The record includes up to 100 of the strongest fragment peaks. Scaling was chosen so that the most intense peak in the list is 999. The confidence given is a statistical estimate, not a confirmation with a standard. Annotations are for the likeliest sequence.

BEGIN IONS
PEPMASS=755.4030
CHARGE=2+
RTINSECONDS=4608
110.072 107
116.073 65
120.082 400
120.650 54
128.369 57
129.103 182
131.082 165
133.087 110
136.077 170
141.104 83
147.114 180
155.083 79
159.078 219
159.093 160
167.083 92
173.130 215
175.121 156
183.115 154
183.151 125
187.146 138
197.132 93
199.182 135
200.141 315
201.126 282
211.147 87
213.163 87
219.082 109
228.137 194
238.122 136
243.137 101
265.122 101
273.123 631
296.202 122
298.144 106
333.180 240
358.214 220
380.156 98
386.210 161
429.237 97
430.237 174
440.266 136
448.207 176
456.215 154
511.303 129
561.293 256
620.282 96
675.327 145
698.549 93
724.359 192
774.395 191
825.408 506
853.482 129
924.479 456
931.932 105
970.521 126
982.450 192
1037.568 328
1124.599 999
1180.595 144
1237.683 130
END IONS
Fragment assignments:
1124.599: y10
273.123: b3
825.408: y7
924.479: y8
1037.568: y9
200.141: int NI-CO
201.126: int IS
561.293: y5
333.180: y3
358.214: a4
159.078: b2
173.130: int IS-CO
228.137: int NI
724.359: y6
129.103: y1-H2O
147.114: y1
448.207: y4
136.077: Imm-Y
131.082: a2
386.210: b4
456.215: b5-NH3
183.115: int IS-H2O
1237.683: y11
265.122: int TY
213.163: int LV
Match: SANISLVTYLDGEK - 99%
Monoisotopic mass: 1508.7722 Da | Precursor mass error: +12.7 ppm | Neutral mass: 1508.791 Da

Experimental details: Cleavage enzyme: trypsin. The measurements used Orbitrap Fusion as the mass spectrometer and HCD for fragmentation.